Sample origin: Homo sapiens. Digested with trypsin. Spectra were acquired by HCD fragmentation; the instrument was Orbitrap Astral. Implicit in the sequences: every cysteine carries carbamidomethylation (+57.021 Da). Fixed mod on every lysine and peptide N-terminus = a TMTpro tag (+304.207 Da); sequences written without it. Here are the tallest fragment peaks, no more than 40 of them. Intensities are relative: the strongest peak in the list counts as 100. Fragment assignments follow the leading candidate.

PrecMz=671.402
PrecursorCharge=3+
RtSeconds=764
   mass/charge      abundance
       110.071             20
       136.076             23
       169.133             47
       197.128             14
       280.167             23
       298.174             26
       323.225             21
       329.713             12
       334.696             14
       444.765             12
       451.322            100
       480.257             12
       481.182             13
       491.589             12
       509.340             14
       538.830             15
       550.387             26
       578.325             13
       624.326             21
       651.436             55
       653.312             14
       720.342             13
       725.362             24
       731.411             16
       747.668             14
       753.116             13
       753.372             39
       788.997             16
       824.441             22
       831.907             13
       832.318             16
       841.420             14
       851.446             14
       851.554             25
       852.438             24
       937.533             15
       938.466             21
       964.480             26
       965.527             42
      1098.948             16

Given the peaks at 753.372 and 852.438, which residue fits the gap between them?
The gap comes to 99.066. The residue that fits is valine (V), residue mass 99.068.

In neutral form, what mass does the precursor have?
(m/z − 1.00728) × 3 = 2011.184 Da.

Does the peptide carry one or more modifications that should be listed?
Yes, as follows: deamidation on N3.

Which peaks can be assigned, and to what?
| m/z | ion |
|---|---|
| 451.322 | y1 |
| 550.387 | y2 |
| 651.436 | y3 |
| 851.554 | y5 |
| 624.326 | b3 |
| 753.372 | b4 |
| 852.438 | b5 |
| 965.527 | b6 |
| 824.441 | a5 |
| 937.533 | a6 |
| 280.167 | int. PVT-H2O |
| 298.174 | int. PVT |

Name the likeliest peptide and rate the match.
{"FGN(deam)EVIPVTVTVK": "95%"}

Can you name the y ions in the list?
y1, y2, y3 and y5.